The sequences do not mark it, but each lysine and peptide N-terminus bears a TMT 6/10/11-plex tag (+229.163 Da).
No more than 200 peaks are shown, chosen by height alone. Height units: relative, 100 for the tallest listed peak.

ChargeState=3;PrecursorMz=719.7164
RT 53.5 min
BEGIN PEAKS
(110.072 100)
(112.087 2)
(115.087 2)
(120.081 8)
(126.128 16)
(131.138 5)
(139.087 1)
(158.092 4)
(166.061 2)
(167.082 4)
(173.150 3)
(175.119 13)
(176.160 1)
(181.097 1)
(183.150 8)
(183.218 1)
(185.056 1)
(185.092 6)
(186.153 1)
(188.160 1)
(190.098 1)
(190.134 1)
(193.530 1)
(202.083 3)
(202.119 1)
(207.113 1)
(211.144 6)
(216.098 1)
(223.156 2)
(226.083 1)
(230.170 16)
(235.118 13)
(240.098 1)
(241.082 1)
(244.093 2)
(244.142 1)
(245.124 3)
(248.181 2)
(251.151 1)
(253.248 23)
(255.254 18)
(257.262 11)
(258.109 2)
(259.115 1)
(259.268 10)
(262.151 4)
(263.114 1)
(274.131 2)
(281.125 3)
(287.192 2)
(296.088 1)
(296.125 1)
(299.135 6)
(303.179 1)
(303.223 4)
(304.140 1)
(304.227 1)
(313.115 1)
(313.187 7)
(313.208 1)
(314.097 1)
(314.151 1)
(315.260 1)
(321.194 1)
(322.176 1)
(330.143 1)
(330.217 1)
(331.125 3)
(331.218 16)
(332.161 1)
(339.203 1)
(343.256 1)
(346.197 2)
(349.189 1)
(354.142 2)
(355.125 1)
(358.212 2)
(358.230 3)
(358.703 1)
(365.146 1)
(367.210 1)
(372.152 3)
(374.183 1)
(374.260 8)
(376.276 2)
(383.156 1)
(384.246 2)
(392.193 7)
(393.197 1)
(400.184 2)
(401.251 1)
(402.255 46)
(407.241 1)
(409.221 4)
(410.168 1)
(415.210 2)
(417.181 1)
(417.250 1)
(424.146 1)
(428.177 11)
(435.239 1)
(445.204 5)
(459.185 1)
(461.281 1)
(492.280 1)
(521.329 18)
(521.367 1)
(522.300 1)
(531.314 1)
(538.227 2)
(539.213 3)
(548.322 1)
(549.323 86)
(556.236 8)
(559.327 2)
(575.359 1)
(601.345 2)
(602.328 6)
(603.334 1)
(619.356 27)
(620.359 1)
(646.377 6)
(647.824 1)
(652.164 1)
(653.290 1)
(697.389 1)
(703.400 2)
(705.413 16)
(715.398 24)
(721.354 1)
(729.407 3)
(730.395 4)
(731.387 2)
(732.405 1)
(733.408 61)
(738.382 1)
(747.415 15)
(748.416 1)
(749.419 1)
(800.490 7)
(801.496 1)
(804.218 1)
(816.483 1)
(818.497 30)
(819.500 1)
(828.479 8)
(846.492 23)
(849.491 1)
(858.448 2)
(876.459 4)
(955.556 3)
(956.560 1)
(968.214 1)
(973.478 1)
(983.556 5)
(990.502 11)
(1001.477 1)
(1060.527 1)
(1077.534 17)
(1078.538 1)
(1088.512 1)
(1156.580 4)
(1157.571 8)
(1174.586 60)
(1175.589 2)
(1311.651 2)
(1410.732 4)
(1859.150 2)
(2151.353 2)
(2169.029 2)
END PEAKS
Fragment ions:
mz,ion
110.072,imm. H
549.323,b3
733.408,b5
1174.586,y10
402.255,b2
818.497,a6
619.356,y5
715.398,b5-H2O
846.492,b6
521.329,a3
1077.534,y9
126.128,reporter ion
331.218,b1
230.170,cleaved tag
705.413,a5
747.415,y6
175.119,y1
235.118,internal HP
990.502,y8
428.177,internal PSNE
828.479,b6-H2O
120.081,imm. F
183.150,internal PI-CO
374.260,a2
556.236,internal PSNEQ
392.193,y3-NH3
602.328,y5-NH3
185.092,internal PS
299.135,internal PSN
646.377,b4
211.144,internal PI
131.138,reporter ion
983.556,b7
303.223,a1
262.151,y2
876.459,y7
167.082,internal PS-H2O
409.221,y3
1156.580,y10-H2O
730.395,y6-NH3
158.092,y1-NH3
1410.732,b11
372.152,internal NEQ
245.124,y2-NH3
955.556,a7
729.407,y6-H2O
281.125,internal PSN-H2O
331.125,internal SNE
202.083,internal SN
244.093,internal NE
258.109,internal EQ
358.212,internal PIF
858.448,y7-H2O
223.156,internal LH-CO
112.087,imm. R-NH3
384.246,b2-H2O
1175.589,y10 isotope
601.345,y5-H2O
1311.651,y11
354.142,internal NEQ-H2O
973.478,y8-NH3
1078.538,y9 isotope
226.083,internal NE-H2O
492.280,b7++
531.314,b3-H2O
313.115,internal SNE-H2O
251.151,internal LH
216.098,internal NE-CO
240.098,internal EQ-H2O
339.203,internal QPI
653.290,internal PSNEQP
459.185,internal SNEQ
522.300,y4
435.239,internal PSLH
603.334,y5-NH3 isotope
620.359,y5 isotope
259.115,internal EQ isotope
819.500,a6 isotope
314.151,internal FPS-H2O
332.161,internal FPS
244.142,y2-H2O
956.560,a7 isotope
748.416,y6 isotope
393.197,y3-NH3 isotope
749.419,y6 2nd isotope
304.227,a1 isotope
Call: TAFPSLHPSNEQPIFSR (99%)
Chemical formula: C95[13C]4H150N25[15N]O28
Bonds covered: 16 of 16
From protein: DUF7733 domain-containing protein (KIW84_065345, A0A9D5AA18)
Organism: Pisum sativum
Observed mass: 2156.127 Da

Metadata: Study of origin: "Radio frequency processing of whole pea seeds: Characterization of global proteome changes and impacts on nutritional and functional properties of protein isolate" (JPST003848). Origin (species): Lathyrus oleraceus subsp. oleraceus. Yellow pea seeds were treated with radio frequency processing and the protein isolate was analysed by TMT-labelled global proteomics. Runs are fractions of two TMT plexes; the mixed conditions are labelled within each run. Sample details: material: seed protein isolate. Protease used: trypsin. MS/MS acquired on Q Exactive.